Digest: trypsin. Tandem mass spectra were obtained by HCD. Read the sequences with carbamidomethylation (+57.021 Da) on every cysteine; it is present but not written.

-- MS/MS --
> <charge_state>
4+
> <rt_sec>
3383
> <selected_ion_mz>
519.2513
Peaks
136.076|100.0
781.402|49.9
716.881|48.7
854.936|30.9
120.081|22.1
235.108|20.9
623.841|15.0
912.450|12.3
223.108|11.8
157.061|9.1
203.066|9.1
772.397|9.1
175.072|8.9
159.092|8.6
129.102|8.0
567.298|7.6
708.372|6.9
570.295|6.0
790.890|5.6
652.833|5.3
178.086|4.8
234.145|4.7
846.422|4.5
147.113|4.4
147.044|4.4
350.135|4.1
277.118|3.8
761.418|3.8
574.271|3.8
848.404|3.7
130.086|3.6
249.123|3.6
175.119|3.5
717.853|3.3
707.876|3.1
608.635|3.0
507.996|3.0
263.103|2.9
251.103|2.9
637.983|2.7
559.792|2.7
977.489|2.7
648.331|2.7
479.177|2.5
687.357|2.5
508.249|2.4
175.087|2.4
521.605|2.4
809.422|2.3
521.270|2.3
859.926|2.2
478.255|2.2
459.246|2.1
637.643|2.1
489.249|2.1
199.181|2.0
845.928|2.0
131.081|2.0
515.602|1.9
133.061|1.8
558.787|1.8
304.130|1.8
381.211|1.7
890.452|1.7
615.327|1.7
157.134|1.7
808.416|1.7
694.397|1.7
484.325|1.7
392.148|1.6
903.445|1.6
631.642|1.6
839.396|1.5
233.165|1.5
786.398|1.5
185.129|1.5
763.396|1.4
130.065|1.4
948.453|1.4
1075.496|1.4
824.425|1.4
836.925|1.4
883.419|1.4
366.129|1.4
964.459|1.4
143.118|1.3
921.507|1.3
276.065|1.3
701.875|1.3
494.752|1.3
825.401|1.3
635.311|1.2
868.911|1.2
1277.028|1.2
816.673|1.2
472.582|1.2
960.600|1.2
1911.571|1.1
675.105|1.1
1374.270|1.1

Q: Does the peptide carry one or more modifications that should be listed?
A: No reportable modification.

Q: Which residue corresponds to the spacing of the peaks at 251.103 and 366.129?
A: For a gap of 115.026, the match is aspartate (D), with residue mass 115.027.

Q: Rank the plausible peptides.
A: YSDFEWLRSELERESK (99%)

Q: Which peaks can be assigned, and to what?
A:
imm F	120.081
y1-H2O	129.102
y1-NH3	130.086
imm Y	136.076
y1	147.113
imm W	159.092
internal-SD-CO	175.072
internal-SD	203.066
a2	223.108
y2	234.145
internal-DF-CO	235.108
internal-FE-CO	249.123
b2	251.103
internal-DF	263.103
internal-FE	277.118
internal-SDF	350.135
b3	366.129
y6++	381.211
internal-DFE	392.148
y11+++	478.255
internal-SDFE	479.177
y8++	489.249
y12+++	521.270
y12+++ 13C	521.605
y9-NH3++	558.787
y9++	567.298
y13+++	570.295
y14+++	608.635
y10-NH3++	615.327
y10++	623.841
y15+++	637.643
y15+++ 13C	637.983
y5	648.331
y11-H2O++	707.876
y11-NH3++	708.372
y11++	716.881
y6	761.418
y12-H2O++	772.397
y12++	781.402
y13-H2O++	845.928
y13-NH3++	846.422
y13++	854.936
y7	890.452
y14-H2O++	903.445
y14++	912.450
y8	977.489

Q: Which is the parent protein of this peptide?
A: Sorting nexin-3 (SNX3, O60493), residues 71 to 86.

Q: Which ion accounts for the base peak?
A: The peak at m/z 136.076 belongs to imm Y, i.e. the immonium ion of tyrosine.

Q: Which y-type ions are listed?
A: y1, y2, y5, y6, y7, y8, y9, y10, y11, y12, y13, y14 and y15.

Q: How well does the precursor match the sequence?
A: The computed m/z is 519.2524; the error is therefore -2.0 ppm.